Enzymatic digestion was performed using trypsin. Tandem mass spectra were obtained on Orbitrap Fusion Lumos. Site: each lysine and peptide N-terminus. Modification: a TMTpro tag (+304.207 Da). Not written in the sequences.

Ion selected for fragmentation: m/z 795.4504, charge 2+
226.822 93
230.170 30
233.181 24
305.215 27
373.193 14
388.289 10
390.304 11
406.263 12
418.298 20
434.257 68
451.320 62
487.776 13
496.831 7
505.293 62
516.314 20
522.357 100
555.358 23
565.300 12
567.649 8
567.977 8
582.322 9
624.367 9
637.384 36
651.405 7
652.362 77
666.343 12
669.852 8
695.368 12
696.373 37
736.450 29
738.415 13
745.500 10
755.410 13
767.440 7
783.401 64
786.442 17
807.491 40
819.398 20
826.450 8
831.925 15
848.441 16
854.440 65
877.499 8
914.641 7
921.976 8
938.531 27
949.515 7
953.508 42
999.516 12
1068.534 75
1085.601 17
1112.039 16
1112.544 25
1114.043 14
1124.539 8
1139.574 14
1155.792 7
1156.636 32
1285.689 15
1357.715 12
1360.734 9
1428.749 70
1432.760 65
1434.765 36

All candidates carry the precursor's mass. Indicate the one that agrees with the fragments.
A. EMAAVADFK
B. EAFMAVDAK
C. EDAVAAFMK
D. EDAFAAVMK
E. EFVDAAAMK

(B)

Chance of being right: 0.90
Peak identities: 451.320 y1 | 522.357 y2 | 637.384 y3 | 736.450 y4 | 807.491 y5 | 938.531 y6 | 1085.601 y7 | 1156.636 y8 | 434.257 b1 | 505.293 b2 | 652.362 b3 | 783.401 b4 | 854.440 b5 | 953.508 b6 | 1068.534 b7 | 1139.574 b8 | 406.263 a1 | 624.367 a3 | 755.410 a4 | 826.450 a5 | 786.442 precursor-H2O++ | 305.215 intact tag